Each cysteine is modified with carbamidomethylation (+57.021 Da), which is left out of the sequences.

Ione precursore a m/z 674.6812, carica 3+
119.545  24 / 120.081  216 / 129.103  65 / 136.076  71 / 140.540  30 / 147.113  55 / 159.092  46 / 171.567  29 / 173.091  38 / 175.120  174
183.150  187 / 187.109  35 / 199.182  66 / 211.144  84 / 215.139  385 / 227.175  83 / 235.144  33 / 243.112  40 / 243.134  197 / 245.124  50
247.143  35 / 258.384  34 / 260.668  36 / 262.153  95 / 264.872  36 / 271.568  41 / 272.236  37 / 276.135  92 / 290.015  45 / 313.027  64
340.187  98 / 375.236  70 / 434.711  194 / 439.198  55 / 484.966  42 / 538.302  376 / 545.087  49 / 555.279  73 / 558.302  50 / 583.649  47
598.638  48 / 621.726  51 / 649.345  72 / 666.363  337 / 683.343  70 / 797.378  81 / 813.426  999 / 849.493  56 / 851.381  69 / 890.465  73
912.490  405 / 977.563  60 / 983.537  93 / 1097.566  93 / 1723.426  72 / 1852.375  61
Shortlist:
1) LEPIETNQNAVFQYISR (99%)
Error: -0.0 ppm
Backbone bonds with an ion: 11 of 16
Source protein: Zinc finger protein 800 (ZNF800, Q2TB10)
Species: Homo sapiens
Observed mass: 2021.022 Da
Interpreted peaks:
y1	175.120
y2	262.153
y3	375.236
y4	538.302
y5	666.363
y6	813.426
y7	912.490
y8	983.537
y9	1097.566
y15 2+	890.465
b2	243.134
b3	340.187
y2-NH3	245.124
a2	215.139
internal PI-CO	183.150
internal PI	211.144
internal VF	247.143
internal FQ	276.135
internal FQY	439.198
internal PIETN	555.279
internal PIETNQ	683.343
Imm-F	120.081
Imm-Y	136.076

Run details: The sample derives from Homo sapiens. Enzymatic digestion was performed using trypsin. The spectra were recorded with HCD fragmentation.